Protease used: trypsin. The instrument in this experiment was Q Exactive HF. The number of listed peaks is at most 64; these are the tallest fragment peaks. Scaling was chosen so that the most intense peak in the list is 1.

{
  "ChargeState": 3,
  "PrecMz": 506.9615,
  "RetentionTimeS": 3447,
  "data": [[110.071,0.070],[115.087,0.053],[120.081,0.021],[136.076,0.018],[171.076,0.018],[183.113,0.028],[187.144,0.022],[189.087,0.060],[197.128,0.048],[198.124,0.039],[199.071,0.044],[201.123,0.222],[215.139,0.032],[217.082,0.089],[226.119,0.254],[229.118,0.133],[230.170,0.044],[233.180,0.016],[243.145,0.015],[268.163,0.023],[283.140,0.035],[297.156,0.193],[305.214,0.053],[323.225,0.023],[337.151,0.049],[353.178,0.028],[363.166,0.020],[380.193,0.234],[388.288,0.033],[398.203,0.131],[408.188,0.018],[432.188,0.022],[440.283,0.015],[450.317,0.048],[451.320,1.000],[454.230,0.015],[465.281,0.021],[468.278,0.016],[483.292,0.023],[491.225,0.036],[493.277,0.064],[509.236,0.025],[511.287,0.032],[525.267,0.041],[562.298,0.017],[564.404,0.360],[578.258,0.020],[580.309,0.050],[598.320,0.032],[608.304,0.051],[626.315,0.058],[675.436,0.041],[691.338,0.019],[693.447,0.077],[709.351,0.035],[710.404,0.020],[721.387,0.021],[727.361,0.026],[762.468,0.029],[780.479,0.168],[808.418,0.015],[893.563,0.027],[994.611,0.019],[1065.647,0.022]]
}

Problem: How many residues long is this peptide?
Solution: The peptide has 11 residues.

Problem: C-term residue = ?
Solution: Lysine (K).

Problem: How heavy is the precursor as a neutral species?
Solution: Subtract 1.00728 from the m/z and multiply the result by 3: 1517.863 Da.

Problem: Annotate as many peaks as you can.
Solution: {"int(TI-28)": 187.144, "int(SE-28)": 189.087, "int(TI-18)": 197.128, "int(PQ-28)": 198.124, "int(SE-18)": 199.071, "a2": 201.123, "int(TI)": 215.139, "int(SE)": 217.082, "int(PQ)": 226.119, "b2": 229.118, "int(PQA)": 297.156, "tag ion": 305.214, "int(PQAT)": 398.203, "y1": 451.320, "b4": 454.230, "int(PQATI)": 511.287, "b5": 525.267, "y2": 564.404, "a6": 598.320, "b6-18": 608.304, "b6": 626.315, "y3-18": 675.436, "y3": 693.447, "y10(2+)": 710.404, "b7-18": 721.387, "y4-18": 762.468, "y4": 780.479, "b8-18": 808.418, "y5": 893.563, "y6": 994.611, "y7": 1065.647}

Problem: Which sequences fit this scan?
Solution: VEPQATISEIK(+304.21) (very high, 99%)

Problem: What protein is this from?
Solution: Very-long-chain enoyl-CoA reductase (Tecr, Q64232), residues 23 to 33.

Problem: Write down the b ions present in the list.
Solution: b2, b4, b5 and b6.